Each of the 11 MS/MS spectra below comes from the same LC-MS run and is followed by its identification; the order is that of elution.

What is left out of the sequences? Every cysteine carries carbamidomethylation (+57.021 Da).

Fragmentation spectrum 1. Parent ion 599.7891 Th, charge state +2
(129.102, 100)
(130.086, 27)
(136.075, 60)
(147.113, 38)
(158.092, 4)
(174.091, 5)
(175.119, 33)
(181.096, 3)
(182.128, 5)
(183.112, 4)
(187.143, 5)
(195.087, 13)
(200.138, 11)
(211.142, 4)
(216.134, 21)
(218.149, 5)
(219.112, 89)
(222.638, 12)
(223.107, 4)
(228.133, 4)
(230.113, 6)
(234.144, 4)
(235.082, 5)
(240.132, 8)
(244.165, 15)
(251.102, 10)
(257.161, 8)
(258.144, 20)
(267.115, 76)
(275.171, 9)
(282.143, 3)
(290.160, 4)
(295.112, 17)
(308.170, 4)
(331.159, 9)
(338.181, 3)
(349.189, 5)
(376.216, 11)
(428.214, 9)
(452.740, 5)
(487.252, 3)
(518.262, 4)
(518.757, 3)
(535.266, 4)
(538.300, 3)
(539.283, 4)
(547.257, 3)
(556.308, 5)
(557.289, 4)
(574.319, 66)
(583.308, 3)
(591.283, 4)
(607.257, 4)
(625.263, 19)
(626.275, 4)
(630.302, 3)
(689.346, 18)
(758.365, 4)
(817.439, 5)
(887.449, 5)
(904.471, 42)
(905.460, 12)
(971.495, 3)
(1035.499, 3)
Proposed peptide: YMSKDPTTQK
Chance of being right: 99%
Modified residues: none
Intensity explained: 65%
Backbone bonds with an ion: 8 of 9
From protein: Telomeric repeat-binding factor 2 (Terf2, O35144)
Measured neutral mass: 1197.564 Da
Identified fragments: y1-H2O (129.102), a2 (267.115), y5 (574.319), imm. Y (136.075), y8 (904.471), y1 (147.113), y1-NH3 (130.086), SK internal (216.134), y2-NH3 (258.144), b5 (625.263), y6 (689.346), b2 (295.112), y3 (376.216), y2 (275.171), SKD internal (331.159), SKDP internal (428.214), y2-H2O (257.161), TQ internal (230.113), y7 (817.439), y5-H2O (556.308), y8-NH3 (887.449), y8(2+) (452.740), b5-H2O (607.257), y9(2+) (518.262), precursor-NH3(2+) (591.283), y5-NH3 (557.289)

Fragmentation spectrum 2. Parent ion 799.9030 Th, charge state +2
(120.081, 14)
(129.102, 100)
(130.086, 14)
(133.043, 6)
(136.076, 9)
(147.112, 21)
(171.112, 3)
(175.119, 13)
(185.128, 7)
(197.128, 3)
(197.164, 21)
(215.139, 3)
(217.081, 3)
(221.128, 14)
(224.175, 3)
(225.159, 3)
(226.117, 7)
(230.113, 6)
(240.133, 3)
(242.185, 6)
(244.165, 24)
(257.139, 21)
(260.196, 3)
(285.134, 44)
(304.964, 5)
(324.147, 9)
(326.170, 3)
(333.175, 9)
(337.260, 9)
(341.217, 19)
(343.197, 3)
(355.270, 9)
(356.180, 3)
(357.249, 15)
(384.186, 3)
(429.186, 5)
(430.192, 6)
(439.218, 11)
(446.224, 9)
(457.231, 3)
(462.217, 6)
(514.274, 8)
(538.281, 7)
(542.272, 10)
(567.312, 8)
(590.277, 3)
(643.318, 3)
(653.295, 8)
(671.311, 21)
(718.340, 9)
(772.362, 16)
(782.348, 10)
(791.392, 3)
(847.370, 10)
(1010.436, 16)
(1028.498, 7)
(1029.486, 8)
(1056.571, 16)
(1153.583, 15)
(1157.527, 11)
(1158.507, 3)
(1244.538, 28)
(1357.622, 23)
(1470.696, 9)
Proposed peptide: KLLSFYEQQEGEK
Chance of being right: 99%
Modified residues: none
Intensity explained: 42%
Backbone bonds with an ion: 10 of 12
From protein: General transcription and DNA repair factor IIH helicase subunit XPD (Ercc2, O08811)
Measured neutral mass: 1597.791 Da
Identified fragments: y1-H2O (129.102), y10 (1244.538), y11 (1357.622), y1 (147.112), y8 (1010.436), y1-NH3 (130.086), imm. F (120.081), y7 (847.370), b3 (355.270), imm. Y (136.076), b3-H2O (337.260), y3 (333.175), y12 (1470.696), y6 (718.340), y4 (462.217), b2 (242.185), b2-H2O (224.175), precursor-NH3(2+) (791.392), y5 (590.277), b2-NH3 (225.159)

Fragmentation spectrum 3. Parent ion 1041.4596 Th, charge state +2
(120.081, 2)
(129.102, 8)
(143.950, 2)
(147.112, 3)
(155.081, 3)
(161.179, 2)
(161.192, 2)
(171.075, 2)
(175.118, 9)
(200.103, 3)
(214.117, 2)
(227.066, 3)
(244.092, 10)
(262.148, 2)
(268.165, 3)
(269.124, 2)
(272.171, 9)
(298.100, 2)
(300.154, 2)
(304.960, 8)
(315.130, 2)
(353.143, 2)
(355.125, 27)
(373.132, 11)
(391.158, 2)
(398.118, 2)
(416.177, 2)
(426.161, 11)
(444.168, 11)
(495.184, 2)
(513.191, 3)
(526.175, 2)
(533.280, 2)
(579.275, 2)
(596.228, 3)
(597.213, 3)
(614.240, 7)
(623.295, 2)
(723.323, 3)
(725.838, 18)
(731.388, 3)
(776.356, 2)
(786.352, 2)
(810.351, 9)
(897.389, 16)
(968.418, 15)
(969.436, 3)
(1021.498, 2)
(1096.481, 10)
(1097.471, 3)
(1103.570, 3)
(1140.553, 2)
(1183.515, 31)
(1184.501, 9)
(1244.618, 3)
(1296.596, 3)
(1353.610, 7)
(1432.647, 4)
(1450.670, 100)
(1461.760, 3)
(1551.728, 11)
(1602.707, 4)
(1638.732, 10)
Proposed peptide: EDQASTPGLSQASSGSCFPR
Chance of being right: 99%
Modified residues: only the fixed ones
Intensity explained: 80%
Backbone bonds with an ion: 15 of 19
From protein: SURP and G-patch domain-containing protein 2 (Sugp2, Q8CH09)
Measured neutral mass: 2080.905 Da
Identified fragments: y14 (1450.670), y11 (1183.515), b3-H2O (355.125), y14(2+) (725.838), y8 (897.389), y9 (968.418), b4 (444.168), b4-H2O (426.161), b3 (373.132), y15 (1551.728), y16 (1638.732), y10 (1096.481), DQ internal (244.092), y2 (272.171), y7 (810.351), y1 (175.118), b6-H2O (614.240), y13 (1353.610), y14-H2O (1432.647), b5-H2O (513.191), y12 (1296.596), PG internal (155.081), QA internal (200.103), y6 (723.323), PGL internal (268.165), b2-H2O (227.066), b11-NH3 (1097.471), DQA internal (315.130), y4 (579.275), y15(2+) (776.356), a4 (416.177), imm. F (120.081)

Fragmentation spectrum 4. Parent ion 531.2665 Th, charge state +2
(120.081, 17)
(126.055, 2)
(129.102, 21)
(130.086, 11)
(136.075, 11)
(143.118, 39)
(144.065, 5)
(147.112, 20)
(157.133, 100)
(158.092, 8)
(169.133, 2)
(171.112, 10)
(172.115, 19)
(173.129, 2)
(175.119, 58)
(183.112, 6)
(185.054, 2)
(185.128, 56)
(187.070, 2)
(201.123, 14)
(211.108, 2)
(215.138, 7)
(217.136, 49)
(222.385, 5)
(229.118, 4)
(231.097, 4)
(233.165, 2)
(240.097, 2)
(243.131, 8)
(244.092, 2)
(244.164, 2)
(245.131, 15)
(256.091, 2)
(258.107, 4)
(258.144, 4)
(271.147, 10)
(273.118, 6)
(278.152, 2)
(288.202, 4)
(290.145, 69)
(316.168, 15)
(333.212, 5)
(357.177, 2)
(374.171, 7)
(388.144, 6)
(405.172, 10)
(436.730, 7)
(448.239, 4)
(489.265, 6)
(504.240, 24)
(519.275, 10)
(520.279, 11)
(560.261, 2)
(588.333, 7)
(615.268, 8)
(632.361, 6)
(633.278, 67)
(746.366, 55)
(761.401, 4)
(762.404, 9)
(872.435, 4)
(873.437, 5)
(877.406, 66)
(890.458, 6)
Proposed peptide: AIMIEVDDR
Chance of being right: 99%
Modified residues: none
Intensity explained: 68%
Backbone bonds with an ion: 7 of 8
From protein: Piwi-like protein 1 (Piwil1, Q9JMB7)
Measured neutral mass: 1060.518 Da
Identified fragments: a2 (157.133), y2 (290.145), y5 (633.278), y7 (877.406), y1 (175.119), b2 (185.128), y6 (746.366), IM-CO internal (217.136), y4 (504.240), b3 (316.168), IM internal (245.131), EV-CO internal (201.123), y3 (405.172), y1-NH3 (158.092), IE internal (243.131), y5-H2O (615.268), MIE internal (374.171), IE-CO internal (215.138), y3-NH3 (388.144), y2-NH3 (273.118), EV internal (229.118), EV-H2O internal (211.108)

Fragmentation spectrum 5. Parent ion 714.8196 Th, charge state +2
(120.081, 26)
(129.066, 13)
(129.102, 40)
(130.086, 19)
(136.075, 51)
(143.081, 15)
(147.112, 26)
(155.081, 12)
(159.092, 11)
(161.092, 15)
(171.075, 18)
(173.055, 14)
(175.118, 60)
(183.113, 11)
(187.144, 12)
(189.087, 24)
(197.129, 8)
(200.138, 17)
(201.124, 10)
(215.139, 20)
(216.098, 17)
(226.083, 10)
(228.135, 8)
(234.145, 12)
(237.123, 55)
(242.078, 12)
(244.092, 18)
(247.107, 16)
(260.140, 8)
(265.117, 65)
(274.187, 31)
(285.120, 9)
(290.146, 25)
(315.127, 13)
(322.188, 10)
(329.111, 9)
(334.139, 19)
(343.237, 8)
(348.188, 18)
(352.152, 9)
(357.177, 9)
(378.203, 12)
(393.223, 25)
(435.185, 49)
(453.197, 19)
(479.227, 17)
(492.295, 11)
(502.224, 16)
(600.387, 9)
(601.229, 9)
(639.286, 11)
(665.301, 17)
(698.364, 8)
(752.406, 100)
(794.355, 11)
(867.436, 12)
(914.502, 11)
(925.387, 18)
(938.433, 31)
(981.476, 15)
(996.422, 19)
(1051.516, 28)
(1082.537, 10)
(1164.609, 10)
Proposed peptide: DGSSTNDPYVAFR
Chance of being right: 99%
Modified residues: none
Intensity explained: 28%
Backbone bonds with an ion: 9 of 12
From protein: Enhancer of polycomb homolog 1 (Epc1, Q8C9X6)
Measured neutral mass: 1427.625 Da
Identified fragments: y6 (752.406), y1 (175.118), imm. Y (136.075), imm. F (120.081), y3 (393.223), y8 (981.476), b2 (173.055), b3-H2O (242.078), y7 (867.436), y4 (492.295), y9 (1082.537), y2 (322.188), b4-H2O (329.111)

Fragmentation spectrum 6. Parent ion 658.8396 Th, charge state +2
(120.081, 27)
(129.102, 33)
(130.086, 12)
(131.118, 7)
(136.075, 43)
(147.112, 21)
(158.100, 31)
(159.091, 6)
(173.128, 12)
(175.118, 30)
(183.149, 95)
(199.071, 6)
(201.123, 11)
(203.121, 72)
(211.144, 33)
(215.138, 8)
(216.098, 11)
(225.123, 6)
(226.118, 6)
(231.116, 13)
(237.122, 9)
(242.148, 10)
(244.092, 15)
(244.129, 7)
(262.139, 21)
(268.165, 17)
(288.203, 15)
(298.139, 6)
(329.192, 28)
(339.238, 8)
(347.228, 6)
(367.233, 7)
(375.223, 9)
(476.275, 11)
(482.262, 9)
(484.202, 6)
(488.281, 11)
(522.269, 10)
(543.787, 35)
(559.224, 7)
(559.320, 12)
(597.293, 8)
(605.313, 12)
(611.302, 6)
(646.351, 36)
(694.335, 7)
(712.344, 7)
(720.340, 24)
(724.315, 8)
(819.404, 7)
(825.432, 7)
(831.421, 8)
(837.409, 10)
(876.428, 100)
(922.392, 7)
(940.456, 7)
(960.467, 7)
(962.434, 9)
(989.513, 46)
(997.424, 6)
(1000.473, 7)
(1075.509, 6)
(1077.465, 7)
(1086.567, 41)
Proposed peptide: MVPLGVDETIDK
Chance of being right: 99%
Modified residues: none
Intensity explained: 45%
Backbone bonds with an ion: 10 of 11
From protein: Bromodomain-containing protein 1 (Brd1, G5E8P1)
Measured neutral mass: 1315.665 Da
Identified fragments: y8 (876.428), a2 (203.121), y9 (989.513), y10 (1086.567), y10(2+) (543.787), y1-H2O (129.102), y6 (720.340), y2 (262.139), y1 (147.112), PLG internal (268.165), b2 (231.116), y5 (605.313), y1-NH3 (130.086), y4 (476.275), PLGVD internal (482.262), y3 (375.223), y2-H2O (244.129), VPLG internal (367.233), y7 (819.404), PLGVDE internal (611.302)

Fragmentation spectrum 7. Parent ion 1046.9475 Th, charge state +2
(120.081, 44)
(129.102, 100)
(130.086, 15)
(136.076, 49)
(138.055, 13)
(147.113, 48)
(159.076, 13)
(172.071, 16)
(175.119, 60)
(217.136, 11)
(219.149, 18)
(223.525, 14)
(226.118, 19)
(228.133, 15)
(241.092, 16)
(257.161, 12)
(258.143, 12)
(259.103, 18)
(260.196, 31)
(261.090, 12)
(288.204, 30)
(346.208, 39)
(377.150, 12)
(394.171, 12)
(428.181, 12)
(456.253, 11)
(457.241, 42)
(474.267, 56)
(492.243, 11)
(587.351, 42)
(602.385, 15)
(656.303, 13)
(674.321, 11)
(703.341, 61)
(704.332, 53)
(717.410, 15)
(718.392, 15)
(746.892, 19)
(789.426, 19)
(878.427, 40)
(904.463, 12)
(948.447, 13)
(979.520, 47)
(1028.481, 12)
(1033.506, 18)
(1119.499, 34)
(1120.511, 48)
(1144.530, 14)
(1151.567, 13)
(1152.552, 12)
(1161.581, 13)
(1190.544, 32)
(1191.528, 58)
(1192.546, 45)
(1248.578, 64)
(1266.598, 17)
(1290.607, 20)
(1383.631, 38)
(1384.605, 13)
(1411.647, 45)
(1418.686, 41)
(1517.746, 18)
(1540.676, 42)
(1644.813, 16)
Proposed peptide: GNSYMEYSQEDAMIQAQK
Chance of being right: 99%
Modified residues: none
Intensity explained: 40%
Backbone bonds with an ion: 13 of 17
From protein: Tetratricopeptide repeat domain 6 (Ttc6, G3UYY4)
Measured neutral mass: 2091.880 Da
Identified fragments: y1-H2O (129.102), y11 (1248.578), y4 (474.267), imm. Y (136.076), y1 (147.113), y12 (1411.647), y5 (587.351), y13 (1540.676), y4-NH3 (457.241), y3 (346.208), y7 (789.426), y9 (1033.506), b3 (259.103), b3-H2O (241.092), b2 (172.071), y1-NH3 (130.086), y6 (718.392), y10-NH3 (1144.530), y8 (904.463), y2-NH3 (258.143), y2-H2O (257.161), y4-H2O (456.253)

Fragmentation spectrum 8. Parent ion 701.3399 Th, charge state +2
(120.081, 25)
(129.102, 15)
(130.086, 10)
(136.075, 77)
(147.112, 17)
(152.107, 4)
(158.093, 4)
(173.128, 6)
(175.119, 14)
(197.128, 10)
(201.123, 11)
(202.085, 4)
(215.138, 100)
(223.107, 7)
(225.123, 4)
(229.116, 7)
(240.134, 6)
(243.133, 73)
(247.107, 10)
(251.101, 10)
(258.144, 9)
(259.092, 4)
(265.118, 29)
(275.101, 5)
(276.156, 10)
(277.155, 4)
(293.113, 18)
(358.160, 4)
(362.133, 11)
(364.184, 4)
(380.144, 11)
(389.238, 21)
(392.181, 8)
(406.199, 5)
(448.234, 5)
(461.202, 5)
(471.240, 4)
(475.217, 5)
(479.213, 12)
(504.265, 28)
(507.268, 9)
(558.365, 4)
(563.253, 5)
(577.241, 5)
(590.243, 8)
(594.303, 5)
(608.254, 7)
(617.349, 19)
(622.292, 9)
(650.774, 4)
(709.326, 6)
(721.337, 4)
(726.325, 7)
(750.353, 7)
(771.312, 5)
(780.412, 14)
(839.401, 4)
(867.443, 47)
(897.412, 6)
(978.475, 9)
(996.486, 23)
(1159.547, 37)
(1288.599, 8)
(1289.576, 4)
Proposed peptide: LEYESYLDLEK
Chance of being right: 99%
Modified residues: none
Intensity explained: 77%
Backbone bonds with an ion: 10 of 10
From protein: Dynein axonemal intermediate chain 3 (Dnai3, B2RY71)
Measured neutral mass: 1400.665 Da
Identified fragments: a2 (215.138), imm. Y (136.075), b2 (243.133), y7 (867.443), y9 (1159.547), EY-CO internal (265.118), y4 (504.265), y8 (996.486), y3 (389.238), y5 (617.349), EY internal (293.113), y1 (147.112), y1-H2O (129.102), y6 (780.412), SYLD internal (479.213), LD-CO internal (201.123), YES internal (380.144), YES-H2O internal (362.133), y2 (276.156), SY internal (251.101), y1-NH3 (130.086), y8-H2O (978.475), y2-H2O (258.144), YLD internal (392.181), y10 (1288.599), SY-CO internal (223.107), LD internal (229.116), b3 (406.199), EY-H2O internal (275.101), DLE internal (358.160), YL internal (277.155), SYL internal (364.184), b2-H2O (225.123), LDLE internal (471.240)

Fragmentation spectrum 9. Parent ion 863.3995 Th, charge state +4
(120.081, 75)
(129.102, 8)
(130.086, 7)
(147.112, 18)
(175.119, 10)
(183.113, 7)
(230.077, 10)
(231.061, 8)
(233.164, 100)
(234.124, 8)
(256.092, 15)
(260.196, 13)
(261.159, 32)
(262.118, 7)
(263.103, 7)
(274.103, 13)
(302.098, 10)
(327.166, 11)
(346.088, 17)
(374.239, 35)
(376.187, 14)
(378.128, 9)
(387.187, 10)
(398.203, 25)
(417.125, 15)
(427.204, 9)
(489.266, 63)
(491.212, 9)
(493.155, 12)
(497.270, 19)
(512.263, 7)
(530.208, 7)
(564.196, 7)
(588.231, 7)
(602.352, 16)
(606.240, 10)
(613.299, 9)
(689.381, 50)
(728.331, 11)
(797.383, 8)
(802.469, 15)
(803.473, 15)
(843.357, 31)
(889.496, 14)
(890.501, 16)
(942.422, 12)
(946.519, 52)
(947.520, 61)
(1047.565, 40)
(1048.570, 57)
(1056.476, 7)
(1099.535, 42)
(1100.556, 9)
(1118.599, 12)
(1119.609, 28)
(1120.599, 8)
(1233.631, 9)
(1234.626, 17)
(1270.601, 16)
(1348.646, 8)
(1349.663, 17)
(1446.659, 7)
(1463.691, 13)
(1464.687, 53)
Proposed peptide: NFLHLTDKDGEPPQMLLEDSNNVDDSVHDR
Chance of being right: 90%
Modified residues: none
Intensity explained: 22%
Backbone bonds with an ion: 11 of 29
From protein: Ubiquitin carboxyl-terminal hydrolase 47 (Usp47, Q8BY87)
Measured neutral mass: 3449.569 Da
Identified fragments: imm. F (120.081), b13 (1464.687), y7 (843.357), b12-H2O (1349.663), b11 (1270.601), y8 (942.422), y6 (728.331), DGE internal (302.098), y1 (175.119), y5 (613.299), y3 (427.204), a2 (234.124), b2 (262.118), y9 (1056.476), b4 (512.263)

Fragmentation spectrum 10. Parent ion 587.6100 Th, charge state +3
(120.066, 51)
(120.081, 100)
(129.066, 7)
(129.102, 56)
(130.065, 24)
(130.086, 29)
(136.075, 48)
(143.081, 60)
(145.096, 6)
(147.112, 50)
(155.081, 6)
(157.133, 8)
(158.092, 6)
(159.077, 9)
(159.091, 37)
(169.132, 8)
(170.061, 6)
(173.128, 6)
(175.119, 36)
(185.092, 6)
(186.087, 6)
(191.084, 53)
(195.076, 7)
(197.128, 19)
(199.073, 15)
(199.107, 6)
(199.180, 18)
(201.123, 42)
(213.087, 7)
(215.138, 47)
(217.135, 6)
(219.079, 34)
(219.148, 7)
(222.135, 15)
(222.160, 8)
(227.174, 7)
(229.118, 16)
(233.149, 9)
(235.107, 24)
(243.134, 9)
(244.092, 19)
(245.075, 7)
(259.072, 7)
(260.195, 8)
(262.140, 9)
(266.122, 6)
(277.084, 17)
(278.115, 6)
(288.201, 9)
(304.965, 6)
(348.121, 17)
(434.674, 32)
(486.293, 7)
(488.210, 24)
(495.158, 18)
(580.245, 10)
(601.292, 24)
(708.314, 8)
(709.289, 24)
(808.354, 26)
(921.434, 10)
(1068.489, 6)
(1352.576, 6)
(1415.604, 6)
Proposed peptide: SMEM(+15.99)LVEHQAQDILT
Chance of being right: 90%
Modified residues: oxidation on M4
Intensity explained: 19%
Backbone bonds with an ion: 6 of 14
From protein: 26S proteasome non-ATPase regulatory subunit 13 (Psmd13, Q9WVJ2)
Measured neutral mass: 1759.808 Da
Identified fragments: a2 (191.084), y1 (120.066), y2-H2O (215.138), b2 (219.079), b4 (495.158), b3 (348.121), y2 (233.149), b12 (1415.604)

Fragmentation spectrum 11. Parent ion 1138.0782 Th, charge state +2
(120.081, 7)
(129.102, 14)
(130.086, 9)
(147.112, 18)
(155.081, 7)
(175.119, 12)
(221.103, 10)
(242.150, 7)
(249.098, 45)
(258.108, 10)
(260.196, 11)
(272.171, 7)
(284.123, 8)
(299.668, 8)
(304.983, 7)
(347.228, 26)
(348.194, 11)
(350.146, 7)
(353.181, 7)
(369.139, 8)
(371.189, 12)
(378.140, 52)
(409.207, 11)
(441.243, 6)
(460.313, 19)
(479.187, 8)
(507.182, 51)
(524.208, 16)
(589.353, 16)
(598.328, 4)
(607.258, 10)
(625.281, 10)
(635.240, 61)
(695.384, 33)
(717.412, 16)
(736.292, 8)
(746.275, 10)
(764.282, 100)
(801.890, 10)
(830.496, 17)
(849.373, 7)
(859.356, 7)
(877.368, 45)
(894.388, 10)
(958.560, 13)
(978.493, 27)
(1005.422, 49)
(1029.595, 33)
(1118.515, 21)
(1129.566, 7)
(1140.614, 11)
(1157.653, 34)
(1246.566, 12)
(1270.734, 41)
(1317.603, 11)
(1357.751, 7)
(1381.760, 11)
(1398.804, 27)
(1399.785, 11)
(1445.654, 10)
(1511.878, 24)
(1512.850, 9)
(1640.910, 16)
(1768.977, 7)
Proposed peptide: (-17.03)-QHEEQELQLQAQLQELSLK
Chance of being right: 99%
Modified residues: cyclisation to pyroglutamate on the N-terminus
Intensity explained: 81%
Backbone bonds with an ion: 17 of 18
From protein: Golgin subfamily A member 4 (Golga4, Q91VW5)
Measured neutral mass: 2274.142 Da
Identified fragments: b6 (764.282), b5 (635.240), b3 (378.140), b4 (507.182), b8 (1005.422), b7 (877.368), b2 (249.098), y11 (1270.734), y10 (1157.653), y9 (1029.595), y12 (1398.804), y3 (347.228), y13 (1511.878), b9 (1118.515), y4 (460.313), y1 (147.112), y7 (830.496), y14 (1640.910), HEEQ internal (524.208), y6 (717.412), y5 (589.353), y1-H2O (129.102), y8 (958.560), b10 (1246.566), QEL internal (371.189), y10-NH3 (1140.614), b11 (1317.603), y2 (260.196), y12-NH3 (1381.760), a2 (221.103), EQ internal (258.108), b12 (1445.654), b6-H2O (746.275), y1-NH3 (130.086), a4 (479.187), a6 (736.292), a3 (350.146), a7 (849.373), LQ internal (242.150), precursor-NH3(2+) (1129.566), b7-H2O (859.356), QEL-H2O internal (353.181), y15 (1768.977), QLQA internal (441.243)

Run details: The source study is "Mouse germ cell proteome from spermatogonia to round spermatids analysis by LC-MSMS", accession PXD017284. The sample material stems from Mus musculus. Sample conditions: material: male germ cells; time: round spermatids; fraction: fraction 1. Peptides were generated by digestion with trypsin. Instrument = Q Exactive HF; fragmentation = HCD.